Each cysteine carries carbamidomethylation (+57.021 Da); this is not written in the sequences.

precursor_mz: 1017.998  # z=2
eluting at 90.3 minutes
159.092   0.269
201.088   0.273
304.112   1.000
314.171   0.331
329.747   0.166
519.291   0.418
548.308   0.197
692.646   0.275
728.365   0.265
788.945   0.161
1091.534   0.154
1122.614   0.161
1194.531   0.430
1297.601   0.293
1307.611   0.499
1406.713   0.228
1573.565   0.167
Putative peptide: AELWEVLDTSDLDNVTSK
Confidence: 90%
Mods: none | Formula: C88H139N21O34 | Bond coverage: 6 of 17 | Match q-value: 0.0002 | From protein: protein-serine/threonine phosphatase (SSH3, A0AAA9TQ78) | Protein positions: 421-438 | Species: Bos taurus | Residues the ladder does not order: A1-E2, W4-E5, D8-D13, N14-K18
Fragment annotation: 159.092 immonium W, 201.088 b2, 314.171 b3, 548.308 y5, 728.365 b6, 1194.531 y11, 1307.611 y12, 1406.713 y13

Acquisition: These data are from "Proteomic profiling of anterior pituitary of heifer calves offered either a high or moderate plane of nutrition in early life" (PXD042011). Sample: Bos taurus. Recorded for this sample: material: anterior pituitary; time: 21 weeks of age. The peptides come from proteins digested with trypsin. Instrument: Q Exactive HF, HCD.